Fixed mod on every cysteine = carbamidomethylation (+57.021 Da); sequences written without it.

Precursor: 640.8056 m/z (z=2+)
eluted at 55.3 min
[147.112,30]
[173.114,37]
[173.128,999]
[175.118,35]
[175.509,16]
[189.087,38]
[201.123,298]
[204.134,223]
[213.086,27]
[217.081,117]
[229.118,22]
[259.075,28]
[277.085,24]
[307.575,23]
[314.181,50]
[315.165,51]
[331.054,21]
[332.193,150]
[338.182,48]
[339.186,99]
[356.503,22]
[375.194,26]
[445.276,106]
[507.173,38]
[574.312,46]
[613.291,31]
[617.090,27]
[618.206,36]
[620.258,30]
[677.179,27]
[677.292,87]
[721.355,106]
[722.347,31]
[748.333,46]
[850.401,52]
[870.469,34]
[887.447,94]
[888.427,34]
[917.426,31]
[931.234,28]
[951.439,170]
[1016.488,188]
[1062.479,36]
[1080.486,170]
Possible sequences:
1) SIETEM[Oxidation]ELQGK, 0.99
Molecular formula: C52H89N13O22S
Theoretical neutral mass: 1279.5966 Da
Precursor mass error: +0.1 ppm
Bonds covered: 9 of 10
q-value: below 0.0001
From protein: Glutathionylspermidine synthase pre-ATP-grasp-like domain-containing protein (B9G79_01865, A0A1Z3N4T3)
Residues: 137-147
Protein's organism: Bdellovibrio bacteriovorus
Order not shown by the fragments: S1-I2
What each peak is: 147.11 [y1] | 173.13 [a2] | 201.12 [b2] | 204.13 [y2] | 259.08 [internal-EM[Oxidation]-H2O] | 277.09 [internal-EM[Oxidation]] | 314.18 [y3-H2O] | 315.17 [y3-NH3] | 332.19 [y3] | 445.28 [y4] | 507.17 [internal-ETEM[Oxidation]] | 574.31 [y5] | 721.36 [y6] | 850.40 [y7] | 887.45 [y8-CH4SO] | 951.44 [y8] | 1016.49 [y9-CH4SO] | 1062.48 [y9-H2O] | 1080.49 [y9]

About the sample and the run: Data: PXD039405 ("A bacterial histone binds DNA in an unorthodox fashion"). Sample conditions: organism: Bdellovibrio bacteriovorus; material: cells; extract: whole cell extract; method: Q Exactive, HCD, 120 min gradient. Proteins were proteolysed with trypsin. Ion dissociation was performed by HCD.